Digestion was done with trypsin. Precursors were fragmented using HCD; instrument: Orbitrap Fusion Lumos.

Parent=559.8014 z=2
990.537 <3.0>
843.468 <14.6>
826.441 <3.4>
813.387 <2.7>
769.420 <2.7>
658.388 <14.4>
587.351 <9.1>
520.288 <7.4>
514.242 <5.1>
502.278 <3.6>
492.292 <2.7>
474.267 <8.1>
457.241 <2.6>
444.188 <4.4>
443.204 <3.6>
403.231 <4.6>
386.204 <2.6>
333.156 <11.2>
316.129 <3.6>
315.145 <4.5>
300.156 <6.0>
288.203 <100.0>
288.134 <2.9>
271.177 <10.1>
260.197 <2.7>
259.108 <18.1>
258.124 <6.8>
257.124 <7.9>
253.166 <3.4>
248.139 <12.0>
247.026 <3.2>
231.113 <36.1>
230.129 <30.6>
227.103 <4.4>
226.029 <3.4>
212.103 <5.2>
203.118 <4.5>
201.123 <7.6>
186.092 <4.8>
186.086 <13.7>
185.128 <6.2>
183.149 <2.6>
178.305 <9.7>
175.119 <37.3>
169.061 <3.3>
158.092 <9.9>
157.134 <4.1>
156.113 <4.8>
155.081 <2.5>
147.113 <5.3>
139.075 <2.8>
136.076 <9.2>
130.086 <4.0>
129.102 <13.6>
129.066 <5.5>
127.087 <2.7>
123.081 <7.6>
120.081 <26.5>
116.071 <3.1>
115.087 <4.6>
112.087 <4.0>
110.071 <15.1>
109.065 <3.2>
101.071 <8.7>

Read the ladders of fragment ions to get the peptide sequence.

Charge 2+ and m/z 559.8014 put the neutral mass of the precursor at 1117.588 Da.

From a start of water plus a proton (19.018), the y ions read from the C-terminal end:
y1 175.119: +156.101 = R
y2 288.203: +113.084 = L/I
y3 403.231: +115.028 = D
y4 474.267: +71.036 = A
y5 587.351: +113.084 = L/I
y6 658.388: +71.037 = A
y8 843.468: +185.080 = a gap that could be A + N, or G + Q
y9 990.537: +147.069 = F
End of the y ladder to MH+: 128.06 = Q

That gives QF{185.080}ALADLR; these steps do not settle the rest. Read L as L or I.

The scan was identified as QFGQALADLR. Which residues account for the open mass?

The gap of 185.080 is GQ, calculated 185.080.
Total: 1117.588 Da calculated, 1117.588 Da from the precursor.

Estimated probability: 99%
Ions assigned: 175.119 [y1+], 288.203 [y2+], 403.231 [y3+], 474.267 [y4+], 587.351 [y5+], 658.388 [y6+], 843.468 [y8+], 990.537 [y9+], 333.156 [b3+], 158.092 [y1-NH3+], 271.177 [y2-NH3+], 386.204 [y3-NH3+], 457.241 [y4-NH3+], 769.420 [y7-NH3+], 826.441 [y8-NH3+], 258.124 [b2-H2O+], 259.108 [b2-NH3+], 315.145 [b3-H2O+], 316.129 [b3-NH3+], 443.204 [b4-H2O+], 444.188 [b4-NH3+], 514.242 [b5-H2O+], 813.387 [b8-H2O+], 101.071 [a1+], 248.139 [a2+], 157.134 [int(AL-CO)], 185.128 [int(AL)], 186.086 [int(GQ)], 257.124 [int(GQA)], 300.156 [int(LAD)], 112.087 [imm R-NH3], 120.081 [imm F]